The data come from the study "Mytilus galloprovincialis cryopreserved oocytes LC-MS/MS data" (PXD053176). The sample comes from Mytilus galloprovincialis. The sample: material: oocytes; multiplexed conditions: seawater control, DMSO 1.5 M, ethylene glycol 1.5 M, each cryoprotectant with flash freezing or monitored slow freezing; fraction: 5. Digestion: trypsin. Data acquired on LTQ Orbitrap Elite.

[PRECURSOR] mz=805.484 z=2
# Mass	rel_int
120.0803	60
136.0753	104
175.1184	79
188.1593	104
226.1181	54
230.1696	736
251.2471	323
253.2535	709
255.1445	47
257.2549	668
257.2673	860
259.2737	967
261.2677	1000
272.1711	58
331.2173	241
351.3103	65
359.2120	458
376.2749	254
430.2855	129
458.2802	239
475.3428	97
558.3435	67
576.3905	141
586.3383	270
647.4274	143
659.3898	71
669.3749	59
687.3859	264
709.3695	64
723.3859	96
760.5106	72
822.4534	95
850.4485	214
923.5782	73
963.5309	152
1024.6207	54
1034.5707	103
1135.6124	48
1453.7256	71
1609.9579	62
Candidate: (+229.16)-EVQTYLATVK(+229.16) 99%
Formula: C68[13C]8H126N14[15N]2O21
Calculated mass: 1608.9493 Da
Intensity explained: 44%
Backbone bonds with an ion: 9 of 9
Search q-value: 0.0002
Species: Mytilus galloprovincialis
Peak assignments: 230.1696 -> tag ion; 359.2120 -> b1; 586.3383 -> b3; 687.3859 -> b4; 376.2749 -> y1; 331.2173 -> a1; 458.2802 -> b2; 850.4485 -> b5; 963.5309 -> b6; 647.4274 -> y4; 576.3905 -> y3; 430.2855 -> a2; 136.0753 -> immonium Y; 1034.5707 -> b7; 475.3428 -> y2; 822.4534 -> a5; 923.5782 -> y6; 760.5106 -> y5; 659.3898 -> a4; 558.3435 -> a3; 1609.9579 -> precursor; 669.3749 -> b4-H2O; 1024.6207 -> y7; 1135.6124 -> b8